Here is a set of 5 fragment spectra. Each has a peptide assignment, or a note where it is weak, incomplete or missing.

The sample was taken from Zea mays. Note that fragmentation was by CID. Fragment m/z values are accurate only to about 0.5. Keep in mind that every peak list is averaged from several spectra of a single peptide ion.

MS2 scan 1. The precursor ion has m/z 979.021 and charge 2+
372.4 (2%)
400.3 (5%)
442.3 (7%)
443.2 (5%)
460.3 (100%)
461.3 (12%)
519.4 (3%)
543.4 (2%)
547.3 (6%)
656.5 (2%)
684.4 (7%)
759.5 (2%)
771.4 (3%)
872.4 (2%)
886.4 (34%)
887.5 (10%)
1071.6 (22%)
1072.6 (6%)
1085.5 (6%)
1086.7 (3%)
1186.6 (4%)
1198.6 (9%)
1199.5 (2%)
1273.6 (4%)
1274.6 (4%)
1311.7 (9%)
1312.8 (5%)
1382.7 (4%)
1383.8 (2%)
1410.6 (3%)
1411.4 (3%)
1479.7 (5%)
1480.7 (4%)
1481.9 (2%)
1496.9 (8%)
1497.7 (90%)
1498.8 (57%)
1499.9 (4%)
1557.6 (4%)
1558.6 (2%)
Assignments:
mz,ion
460.3,y4
759.5,y7 +LAD
872.4,y8 +L
1071.6,y10 +AQ
1186.6,y11 +D
1273.6,y12 +S
1410.6,y13 +H
1557.6,y14 +F
400.3,b2 +[TMT6plex]-GL
547.3,b3 +F
684.4,b4 +H
771.4,b5 +S
886.4,b6 +D
1085.5,b8 +AQ
1198.6,b9 +L
1311.7,b10 +L
1382.7,b11 +A
1497.7,b12 +D
442.3,y4-H2O
1479.7,b12-H2O
372.4,a2
519.4,a3
461.3,y4 isotope
887.5,b6 isotope
1072.6,y10 isotope
1086.7,b8 isotope
1199.5,b9 isotope
1274.6,y12 isotope
1312.8,b10 isotope
1383.8,b11 isotope
1411.4,y13 isotope
1498.8,b12 isotope
1558.6,y14 isotope
Candidate peptides:
1) [TMT6plex]-GLFHSDAQLLADPSTR (almost certain, 99%)
Theoretical neutral mass: 1956.0268 Da | Share of listed intensity explained: 94% | Stretches of unproven order: G1-L2, A7-Q8, P13-R16

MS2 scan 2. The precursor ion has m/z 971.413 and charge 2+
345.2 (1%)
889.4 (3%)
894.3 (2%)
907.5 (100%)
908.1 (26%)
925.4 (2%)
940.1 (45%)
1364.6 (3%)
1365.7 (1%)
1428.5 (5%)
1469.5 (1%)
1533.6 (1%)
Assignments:
mz,ion
925.4,b6
907.5,b6-H2O
908.1,b6-NH3
Candidate peptides:
1) [TMT6plex]-DM[Oxidation]GYNVSM[Oxidation]M[Oxidation]ADSTSR (about even, 60%)
2) something unlisted (about even, 40%)

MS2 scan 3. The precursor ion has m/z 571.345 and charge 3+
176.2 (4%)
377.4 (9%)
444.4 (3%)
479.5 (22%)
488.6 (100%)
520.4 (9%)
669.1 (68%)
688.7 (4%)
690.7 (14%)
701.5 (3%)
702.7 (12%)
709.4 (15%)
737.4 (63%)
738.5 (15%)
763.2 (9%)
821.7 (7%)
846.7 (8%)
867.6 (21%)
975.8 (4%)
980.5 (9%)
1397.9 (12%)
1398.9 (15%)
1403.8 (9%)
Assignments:
mz,ion
846.7,y3 +IK[TMT6plex]K[TMT6plex]
975.8,y4 +E
488.6,y4++
737.4,b5
669.1,b8++ +EIK[TMT6plex]
479.5,y4-H2O++
738.5,b5 isotope
Candidate peptides:
1) [TMT6plex]-GASYEEIK[TMT6plex]K[TMT6plex] (highly likely, 90%)
Theoretical neutral mass: 1711.0125 Da | Share of listed intensity explained: 64% | Source protein: Glyceraldehyde-3-phosphate dehydrogenase 2, cytosolic (GAPC2, Q09054) | Location: 254-262 | Stretches of unproven order: G1-E5, I7-K8

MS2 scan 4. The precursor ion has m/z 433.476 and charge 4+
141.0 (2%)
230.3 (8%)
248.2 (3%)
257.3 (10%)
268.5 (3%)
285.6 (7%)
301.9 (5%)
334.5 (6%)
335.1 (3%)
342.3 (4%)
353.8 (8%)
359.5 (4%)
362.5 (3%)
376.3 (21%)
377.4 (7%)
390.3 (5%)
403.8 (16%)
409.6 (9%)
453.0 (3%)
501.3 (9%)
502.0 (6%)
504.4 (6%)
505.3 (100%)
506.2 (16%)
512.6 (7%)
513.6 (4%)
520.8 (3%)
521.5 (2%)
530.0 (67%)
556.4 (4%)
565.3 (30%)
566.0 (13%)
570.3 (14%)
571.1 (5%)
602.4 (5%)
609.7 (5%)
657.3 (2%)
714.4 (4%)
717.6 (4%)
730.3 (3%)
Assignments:
mz,ion
376.3,y1 +K[TMT6plex]
257.3,y2++ +H
570.3,y3 +G
717.6,y4 +F
501.3,y6++ +HF
530.0,y7++ +G
353.8,y7+++
565.3,y8++ +A
409.6,y9+++ +P
390.3,b1 +[TMT6plex]-C[Carbamidomethyl]
505.3,b2 +D
602.4,b3 +P
730.3,b5 +AG
377.4,y1 isotope
506.2,b2 isotope
Candidate peptides:
1) [TMT6plex]-C[Carbamidomethyl]DPAGHFFGHK[TMT6plex] (almost certain, 99%)
Theoretical neutral mass: 1729.8764 Da | Share of listed intensity explained: 71% | Stretches of unproven order: H6-F7

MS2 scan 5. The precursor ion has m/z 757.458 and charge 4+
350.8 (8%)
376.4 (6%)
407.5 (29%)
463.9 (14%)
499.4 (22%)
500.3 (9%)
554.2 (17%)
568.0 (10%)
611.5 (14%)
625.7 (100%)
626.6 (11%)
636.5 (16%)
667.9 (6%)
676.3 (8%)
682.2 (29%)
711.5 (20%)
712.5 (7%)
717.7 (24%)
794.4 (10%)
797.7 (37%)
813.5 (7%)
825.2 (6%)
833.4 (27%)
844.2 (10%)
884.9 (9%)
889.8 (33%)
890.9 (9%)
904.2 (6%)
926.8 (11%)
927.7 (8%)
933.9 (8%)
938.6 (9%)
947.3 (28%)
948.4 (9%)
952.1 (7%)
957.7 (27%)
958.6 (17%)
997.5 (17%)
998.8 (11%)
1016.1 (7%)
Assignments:
mz,ion
636.5,y3 +MEK[TMT6plex]
611.5,y6++ +LK[TMT6plex]D
676.3,y7++ +E
711.5,y8++ +A
797.7,y10++ +TA
833.4,y11++ +A
889.8,y12++ +L
947.3,y13++ +D
350.8,b2++ +[TMT6plex]-K[TMT6plex]L
813.5,b3 +L
407.5,b3++
926.8,b4 +L
463.9,b4++
499.4,b5++ +A
568.0,b6++ +H
625.7,b7++ +D
682.2,b8++ +L
717.7,b9++ +A
884.9,b18+++
927.7,b4 isotope
Candidate peptides:
1) [TMT6plex]-K[TMT6plex]LLLAHDLATAAELK[TMT6plex]DMEK[TMT6plex] (almost certain, 99%)
Theoretical neutral mass: 3025.8021 Da | Share of listed intensity explained: 68% | Stretches of unproven order: K1-L2, T10-A11, L14-D16, M17-E18